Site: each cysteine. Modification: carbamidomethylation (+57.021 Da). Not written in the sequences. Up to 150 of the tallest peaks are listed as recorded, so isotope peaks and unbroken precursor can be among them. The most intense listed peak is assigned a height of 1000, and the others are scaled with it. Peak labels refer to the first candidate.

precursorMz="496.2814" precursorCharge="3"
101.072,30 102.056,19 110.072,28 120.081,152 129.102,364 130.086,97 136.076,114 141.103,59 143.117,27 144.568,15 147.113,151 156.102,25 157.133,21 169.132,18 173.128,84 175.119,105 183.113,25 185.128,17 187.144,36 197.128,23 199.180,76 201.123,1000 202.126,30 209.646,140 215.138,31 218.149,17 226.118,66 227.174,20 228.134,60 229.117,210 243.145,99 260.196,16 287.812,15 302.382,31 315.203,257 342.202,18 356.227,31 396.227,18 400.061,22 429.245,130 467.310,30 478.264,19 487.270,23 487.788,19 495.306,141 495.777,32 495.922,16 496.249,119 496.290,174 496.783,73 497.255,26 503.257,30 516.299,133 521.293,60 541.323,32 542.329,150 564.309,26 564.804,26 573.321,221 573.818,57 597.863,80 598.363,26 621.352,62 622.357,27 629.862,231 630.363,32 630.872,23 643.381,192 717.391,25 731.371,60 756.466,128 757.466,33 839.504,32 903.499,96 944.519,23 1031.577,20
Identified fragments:
m/z 129.102: y1-H2O+
m/z 130.086: y1-NH3+
m/z 147.113: y1+
m/z 187.144: int. LT-CO
m/z 197.128: int. LT-H2O
m/z 199.180: int. LI-CO
m/z 201.123: a2+
m/z 202.126: a2+ isotope
m/z 215.138: int. LT
m/z 218.149: y2+
m/z 227.174: int. LI
m/z 228.134: int. IN
m/z 229.117: b2+
m/z 243.145: int. NK
m/z 315.203: y3+
m/z 342.202: b3+
m/z 356.227: int. INK
m/z 396.227: int. INPA
m/z 429.245: y4+
m/z 516.299: y9++
m/z 541.323: y10-CH4SO++
m/z 542.329: y5+
m/z 564.309: y10-H2O++
m/z 564.804: y10-NH3++
m/z 573.321: y10++
m/z 573.818: y10++ isotope
m/z 597.863: y11-CH4SO++
m/z 598.363: y11-CH4SO++ isotope
m/z 621.352: y11-NH3++
m/z 629.862: y11++
m/z 630.363: y11++ isotope
m/z 643.381: y6+
m/z 731.371: b6+
m/z 756.466: y7+
m/z 757.466: y7+ isotope
m/z 903.499: y8+
Leading candidate: DLINKM[+15.9949]LTINPAK
Match probability: 99%
Share of listed intensity explained: 69%
Protein: Calcium/calmodulin-dependent protein kinase type II subunit delta (CAMK2D, Q13557)
Position in protein: 247-259
Species: Homo sapiens
Order taken from the database: D1-L2

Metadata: Taxonomy: Homo sapiens. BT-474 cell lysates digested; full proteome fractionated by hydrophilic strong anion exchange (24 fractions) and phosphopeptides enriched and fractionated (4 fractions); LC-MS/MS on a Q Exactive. Sample conditions: material: cultured breast cancer cells. The proteins were cleaved with trypsin. The fragments were produced by HCD.